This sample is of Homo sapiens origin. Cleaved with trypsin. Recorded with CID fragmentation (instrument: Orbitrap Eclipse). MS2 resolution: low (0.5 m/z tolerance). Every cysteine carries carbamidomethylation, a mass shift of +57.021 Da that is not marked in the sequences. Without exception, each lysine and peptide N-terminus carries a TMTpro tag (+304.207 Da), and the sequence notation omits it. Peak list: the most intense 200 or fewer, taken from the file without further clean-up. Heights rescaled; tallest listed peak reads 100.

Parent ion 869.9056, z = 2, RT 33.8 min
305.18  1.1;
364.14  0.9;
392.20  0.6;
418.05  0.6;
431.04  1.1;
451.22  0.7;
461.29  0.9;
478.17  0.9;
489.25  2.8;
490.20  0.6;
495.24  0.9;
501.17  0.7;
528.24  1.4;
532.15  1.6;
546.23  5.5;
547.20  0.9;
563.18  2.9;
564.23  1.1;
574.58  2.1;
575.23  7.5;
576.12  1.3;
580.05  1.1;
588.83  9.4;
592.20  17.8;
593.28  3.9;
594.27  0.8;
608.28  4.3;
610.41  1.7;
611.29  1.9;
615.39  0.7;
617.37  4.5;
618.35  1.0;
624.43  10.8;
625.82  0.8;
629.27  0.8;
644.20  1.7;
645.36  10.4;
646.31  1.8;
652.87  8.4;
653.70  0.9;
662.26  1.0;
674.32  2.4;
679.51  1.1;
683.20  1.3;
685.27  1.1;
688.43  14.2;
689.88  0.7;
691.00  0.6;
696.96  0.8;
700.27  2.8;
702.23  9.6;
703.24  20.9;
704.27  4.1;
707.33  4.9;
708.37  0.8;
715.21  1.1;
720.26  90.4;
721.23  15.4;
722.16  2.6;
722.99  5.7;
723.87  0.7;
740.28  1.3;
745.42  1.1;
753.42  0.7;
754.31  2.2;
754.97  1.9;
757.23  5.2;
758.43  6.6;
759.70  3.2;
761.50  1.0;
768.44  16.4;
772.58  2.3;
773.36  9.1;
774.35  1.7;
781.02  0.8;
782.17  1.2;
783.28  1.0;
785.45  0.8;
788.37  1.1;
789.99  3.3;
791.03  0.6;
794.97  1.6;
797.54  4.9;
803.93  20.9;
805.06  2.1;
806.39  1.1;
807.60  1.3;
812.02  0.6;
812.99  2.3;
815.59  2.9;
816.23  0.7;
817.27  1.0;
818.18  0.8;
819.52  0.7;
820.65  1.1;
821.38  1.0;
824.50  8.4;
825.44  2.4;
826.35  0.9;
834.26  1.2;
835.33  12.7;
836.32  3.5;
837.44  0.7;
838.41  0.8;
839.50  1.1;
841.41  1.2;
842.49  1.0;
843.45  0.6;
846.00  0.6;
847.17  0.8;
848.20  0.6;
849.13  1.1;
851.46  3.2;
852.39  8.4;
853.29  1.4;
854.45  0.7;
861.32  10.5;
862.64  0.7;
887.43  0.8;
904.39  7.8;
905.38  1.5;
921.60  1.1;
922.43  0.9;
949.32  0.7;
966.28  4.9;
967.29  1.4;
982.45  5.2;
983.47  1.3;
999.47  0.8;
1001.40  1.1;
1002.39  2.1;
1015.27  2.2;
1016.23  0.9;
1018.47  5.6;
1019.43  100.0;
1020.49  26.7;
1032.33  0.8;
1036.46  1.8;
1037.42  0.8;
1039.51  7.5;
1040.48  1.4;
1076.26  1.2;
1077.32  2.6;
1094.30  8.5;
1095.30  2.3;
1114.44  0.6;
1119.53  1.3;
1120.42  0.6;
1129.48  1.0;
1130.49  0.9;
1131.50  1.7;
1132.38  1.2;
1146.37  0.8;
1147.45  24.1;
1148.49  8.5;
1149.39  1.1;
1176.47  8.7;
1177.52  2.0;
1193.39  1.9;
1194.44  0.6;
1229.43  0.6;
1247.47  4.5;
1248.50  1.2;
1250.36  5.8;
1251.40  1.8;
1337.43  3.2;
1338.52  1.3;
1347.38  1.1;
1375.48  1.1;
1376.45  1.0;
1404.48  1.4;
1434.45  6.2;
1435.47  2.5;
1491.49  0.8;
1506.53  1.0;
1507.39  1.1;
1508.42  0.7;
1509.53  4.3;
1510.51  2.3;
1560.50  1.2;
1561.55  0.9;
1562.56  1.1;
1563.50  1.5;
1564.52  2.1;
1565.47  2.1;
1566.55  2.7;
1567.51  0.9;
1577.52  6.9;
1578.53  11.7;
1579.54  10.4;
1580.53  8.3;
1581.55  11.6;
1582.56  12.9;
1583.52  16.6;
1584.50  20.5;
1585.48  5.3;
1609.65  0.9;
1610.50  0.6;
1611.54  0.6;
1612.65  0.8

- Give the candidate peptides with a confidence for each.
  PSGVQMDQPCCR (0.99)

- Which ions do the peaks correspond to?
  1019.43: b7 | 720.26: y5 | 1020.49: b7 isotope | 1147.45: b8 | 703.24: y5-17 | 592.20: y4 | 721.23: y5 isotope | 835.33: y6 | 645.36: b4 | 702.23: y5-18 | 773.36: b5 | 1176.47: y9-17 | 1094.30: y8 | 1148.49: b8 isotope | 904.39: b6 | 575.23: y4-17 | 1250.36: y10 | 546.23: b3 | 966.28: y7 | 617.37: a4 | 704.27: y5-17 isotope | 593.28: y4 isotope | 836.32: y6 isotope | 1337.43: y11 | 489.25: b2 | 1077.32: y8-17 | 1095.30: y8 isotope | 1564.52: b11 | 1565.47: b11 isotope | 1002.39: b7-17 | 1177.52: y9-17 isotope | 1251.40: y10 isotope | 646.31: b4 isotope | 774.35: b5 isotope | 905.38: b6 isotope | 967.29: y7 isotope | 1338.52: y11 isotope | 576.12: y4-17 isotope | 547.20: b3 isotope | 490.20: b2 isotope

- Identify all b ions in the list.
  b2, b3, b4, b5, b6, b7, b8 and b11.

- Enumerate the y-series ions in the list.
  y4, y5, y6, y7, y8, y10 and y11.

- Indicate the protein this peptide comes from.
  Endophilin-A1 (SH3GL2, Q99962), residues 285 to 296.

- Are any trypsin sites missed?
  No missed cleavages.